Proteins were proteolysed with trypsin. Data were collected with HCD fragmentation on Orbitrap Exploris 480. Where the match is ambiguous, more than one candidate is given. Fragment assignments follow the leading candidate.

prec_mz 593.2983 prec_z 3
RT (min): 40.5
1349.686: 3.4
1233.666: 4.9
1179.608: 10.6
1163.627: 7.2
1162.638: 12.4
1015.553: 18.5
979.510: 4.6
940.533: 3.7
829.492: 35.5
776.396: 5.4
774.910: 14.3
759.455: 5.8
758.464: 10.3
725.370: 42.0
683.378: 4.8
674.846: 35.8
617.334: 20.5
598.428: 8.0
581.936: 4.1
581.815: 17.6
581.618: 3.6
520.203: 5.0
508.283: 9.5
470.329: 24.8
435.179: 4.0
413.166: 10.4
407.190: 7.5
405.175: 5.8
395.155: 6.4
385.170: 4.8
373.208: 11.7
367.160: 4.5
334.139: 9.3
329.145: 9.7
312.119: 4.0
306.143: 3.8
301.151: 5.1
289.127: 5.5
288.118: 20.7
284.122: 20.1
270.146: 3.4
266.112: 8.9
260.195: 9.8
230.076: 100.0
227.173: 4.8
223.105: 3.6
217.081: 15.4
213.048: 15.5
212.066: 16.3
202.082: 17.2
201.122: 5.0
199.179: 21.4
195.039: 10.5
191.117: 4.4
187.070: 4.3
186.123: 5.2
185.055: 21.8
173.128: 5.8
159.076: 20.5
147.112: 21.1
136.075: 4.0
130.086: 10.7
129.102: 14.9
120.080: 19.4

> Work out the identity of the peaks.
147.11 [y1]; 260.20 [y2]; 470.33 [y4]; 598.43 [y5]; 758.46 [y6]; 829.49 [y7]; 1015.55 [y8]; 508.28 [y8^2+]; 1162.64 [y9]; 581.82 [y9^2+]; 1233.67 [y10]; 617.33 [y10^2+]; 674.85 [y11^2+]; 725.37 [y12^2+]; 774.91 [y13^2+]; 230.08 [b2]; 329.15 [b3]; 129.10 [y1-H2O]; 130.09 [y1-NH3]; 212.07 [b2-H2O]; 213.05 [b2-NH3]; 312.12 [b3-NH3]; 413.17 [b4-NH3]; 202.08 [a2]; 301.15 [a3]; 159.08 [int. DA-CO]; 173.13 [int. VT-CO]; 187.07 [int. DA]; 199.18 [int. LL-CO]; 201.12 [int. VT]; 217.08 [int. TD]; 227.17 [int. LL]; 288.12 [int. TDA]; 306.14 [int. FE(+57.02)-CO]; 334.14 [int. FE(+57.02)]; 405.18 [int. AFE(+57.02)]; 520.20 [int. DAFE(+57.02)]; 120.08 [Imm-F]

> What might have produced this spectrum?
DNVTDAFE(+57.02)AC(+57.02)KPLLK
Confidence: 90%

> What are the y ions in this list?
y1, y2, y4, y5, y6, y7, y8, y9, y10, y11, y12 and y13.

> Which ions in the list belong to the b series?
b2 and b3.